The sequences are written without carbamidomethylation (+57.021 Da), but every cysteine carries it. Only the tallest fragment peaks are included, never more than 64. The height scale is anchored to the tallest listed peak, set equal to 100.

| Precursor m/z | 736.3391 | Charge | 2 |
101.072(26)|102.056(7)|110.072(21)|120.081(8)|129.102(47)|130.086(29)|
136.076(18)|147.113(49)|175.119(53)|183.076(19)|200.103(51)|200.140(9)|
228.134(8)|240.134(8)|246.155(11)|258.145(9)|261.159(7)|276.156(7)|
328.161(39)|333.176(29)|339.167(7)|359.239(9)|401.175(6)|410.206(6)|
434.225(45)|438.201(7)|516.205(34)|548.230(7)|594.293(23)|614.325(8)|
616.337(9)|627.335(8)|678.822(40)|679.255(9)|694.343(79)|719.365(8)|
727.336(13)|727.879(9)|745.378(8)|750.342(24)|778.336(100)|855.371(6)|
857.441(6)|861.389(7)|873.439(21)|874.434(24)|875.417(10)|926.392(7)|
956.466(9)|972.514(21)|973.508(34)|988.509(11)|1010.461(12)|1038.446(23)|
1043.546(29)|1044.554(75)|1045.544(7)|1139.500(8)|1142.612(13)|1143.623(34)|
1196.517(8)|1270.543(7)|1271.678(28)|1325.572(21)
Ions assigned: 778.336 [b6]; 694.343 [y6]; 147.113 [y1]; 129.102 [y1-H2O]; 434.225 [y4]; 678.822 [y11²⁺]; 516.205 [b4]; 130.086 [y1-NH3]; 333.176 [y3]; 750.342 [a6]; 1038.446 [b8]; 1325.572 [b11]; 136.076 [immonium Y]; 727.336 [p-H2O²⁺]; 1010.461 [a8]; 679.255 [b5]; 258.145 [y2-H2O]; 956.466 [y8]; 1139.500 [b9]; 1196.517 [b10]; 102.056 [immonium E]; 438.201 [b7²⁺]; 276.156 [y2]; 339.167 [y6-NH3²⁺]; 401.175 [b3]
Likeliest peptide: DREDYVPYTGEK
Confidence: very high
PTMs: none; Formula: C64H94N16O24; Intensity explained: 48%; Bond coverage: 10 of 11; Taxon: Homo sapiens; Order taken from the database: R2-E3
Likely co-fragmented peptide: AQQVAVQEQEIAR (2+), giving 175.119 [y1]; 200.103 [b2]; 246.155 [y2]; 328.161 [b3]; 359.239 [y3]; 616.337 [y5]; 873.439 [y7]; 972.514 [y8]; 1043.546 [y9]; 1142.612 [y10]

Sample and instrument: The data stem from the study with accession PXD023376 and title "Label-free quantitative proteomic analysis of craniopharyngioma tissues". The sample was obtained from Homo sapiens. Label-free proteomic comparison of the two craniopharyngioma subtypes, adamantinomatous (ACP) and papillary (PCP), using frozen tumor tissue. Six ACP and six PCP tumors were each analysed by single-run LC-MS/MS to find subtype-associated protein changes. Conditions of this sample: material: tumor tissue; clinical group: adamantinomatous craniopharyngioma. Protease used: trypsin. Spectra were acquired by HCD fragmentation; the instrument was Q Exactive Plus.